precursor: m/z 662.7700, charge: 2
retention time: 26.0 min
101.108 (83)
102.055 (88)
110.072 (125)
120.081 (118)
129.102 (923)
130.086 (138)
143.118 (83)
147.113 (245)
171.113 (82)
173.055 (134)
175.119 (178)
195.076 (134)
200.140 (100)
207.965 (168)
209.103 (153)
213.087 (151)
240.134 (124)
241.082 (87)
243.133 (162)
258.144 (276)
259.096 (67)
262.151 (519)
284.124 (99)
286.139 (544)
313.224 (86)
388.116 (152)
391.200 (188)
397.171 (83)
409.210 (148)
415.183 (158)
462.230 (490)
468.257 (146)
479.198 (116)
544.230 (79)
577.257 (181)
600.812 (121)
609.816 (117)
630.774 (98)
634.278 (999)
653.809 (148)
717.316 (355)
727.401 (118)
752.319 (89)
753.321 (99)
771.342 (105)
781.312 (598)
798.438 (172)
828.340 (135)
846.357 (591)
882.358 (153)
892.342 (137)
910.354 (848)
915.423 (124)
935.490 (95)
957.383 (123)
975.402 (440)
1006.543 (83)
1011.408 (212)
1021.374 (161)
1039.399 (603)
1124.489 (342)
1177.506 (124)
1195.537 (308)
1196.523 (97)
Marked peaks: y1+ +R = 175.12, y2+ +S = 262.15, y4+ +AE = 462.23, y5+ +D = 577.26, y6+ +G = 634.28, y7+ +M(+15.99) = 781.31, y8+ +E = 910.35, y9+ +E = 1039.40, b2+ +DG = 173.06, b3+ +L = 286.14, b4+ +E = 415.18, b5+ +E = 544.23, y7-CH4SO+ = 717.32, y8-CH4SO+ = 846.36, y8-H2O+ = 892.34, y9-CH4SO+ = 975.40, b4-H2O+ = 397.17, a3+ = 258.14, p-CH4SO++ = 630.77, int. GL-CO = 143.12, int. GL = 171.11, int. LE = 243.13, E immonium = 102.06
Assignment: DGLEEM(+15.99)GDAESR - high, 99%
Calculated monoisotopic mass: 1323.5249 Da
Precursor error: +0.4 ppm
Share of listed intensity explained: 54%
Bonds covered: 9 of 11
From protein: Methyltransferase (RAM_02040, A0A9R0NQR2)
Protein positions: 199-210
Species: Amycolatopsis mediterranei
Observed mass: 1323.525 Da
Order not shown by the fragments: D1-G2, A9-E10

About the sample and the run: In terms of species, the sample is from Amycolatopsis mediterranei S699. Sample conditions: material: cells. Enzyme used for proteolysis: trypsin. Data were collected on Q Exactive.